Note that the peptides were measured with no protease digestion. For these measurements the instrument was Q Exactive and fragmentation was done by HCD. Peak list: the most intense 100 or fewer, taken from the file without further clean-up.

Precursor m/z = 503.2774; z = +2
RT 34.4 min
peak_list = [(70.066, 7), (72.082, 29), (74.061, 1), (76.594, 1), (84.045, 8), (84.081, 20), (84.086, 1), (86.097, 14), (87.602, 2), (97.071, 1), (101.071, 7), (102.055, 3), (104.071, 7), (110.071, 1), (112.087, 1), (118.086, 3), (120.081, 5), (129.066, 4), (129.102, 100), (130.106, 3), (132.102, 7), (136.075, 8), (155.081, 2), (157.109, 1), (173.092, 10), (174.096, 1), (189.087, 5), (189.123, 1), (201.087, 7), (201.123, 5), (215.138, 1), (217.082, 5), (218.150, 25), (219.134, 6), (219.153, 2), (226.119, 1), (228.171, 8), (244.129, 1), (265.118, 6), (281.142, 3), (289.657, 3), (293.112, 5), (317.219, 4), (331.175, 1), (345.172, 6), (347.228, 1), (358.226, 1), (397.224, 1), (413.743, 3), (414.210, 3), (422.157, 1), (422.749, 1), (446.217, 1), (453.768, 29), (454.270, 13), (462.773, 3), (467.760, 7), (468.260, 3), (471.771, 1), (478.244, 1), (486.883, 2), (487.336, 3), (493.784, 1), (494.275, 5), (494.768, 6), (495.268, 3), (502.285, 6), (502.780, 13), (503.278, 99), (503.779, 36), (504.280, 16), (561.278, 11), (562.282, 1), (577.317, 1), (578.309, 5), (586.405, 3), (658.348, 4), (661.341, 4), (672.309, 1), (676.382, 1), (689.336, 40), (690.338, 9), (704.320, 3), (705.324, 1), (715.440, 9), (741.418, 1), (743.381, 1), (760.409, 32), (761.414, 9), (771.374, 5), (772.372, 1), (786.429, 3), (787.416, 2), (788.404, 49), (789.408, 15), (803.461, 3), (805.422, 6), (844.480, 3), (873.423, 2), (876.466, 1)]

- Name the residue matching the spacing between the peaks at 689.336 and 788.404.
  For a gap of 99.068, the match is valine (V), with residue mass 99.068.

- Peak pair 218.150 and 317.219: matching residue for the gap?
  A residue mass of 99.068, that of valine (V), matches the observed gap of 99.069.

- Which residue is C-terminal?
  A, alanine.

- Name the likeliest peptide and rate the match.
  REAGFQVKA (prob. 90%)

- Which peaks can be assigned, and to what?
  y2 (218.150) | y3 (317.219) | b4 (414.210) | b5 (561.278) | b5^2 (281.142) | b6 (689.336) | b6^2 (345.172) | b7 (788.404) | y2-NH3 (201.123) | b6-NH3 (672.309) | b7-NH3 (771.374) | a6 (661.341) | a7 (760.409) | prec-H2O^2 (494.275) | prec-NH3^2 (494.768) | prec^2 (503.278) | imm V (72.082) | imm E-H2O (84.045) | imm K-NH3 (84.081) | imm Q (101.071) | imm E (102.055) | imm R-NH3 (112.087) | imm F (120.081) | y2 isotope (219.153) | prec-NH3^2 isotope (495.268) | prec^2 isotope (503.779) | prec^2 2nd isotope (504.280) | b5 isotope (562.282) | b6 isotope (690.338) | a7 isotope (761.414) | b7-NH3 isotope (772.372) | b7 isotope (789.408)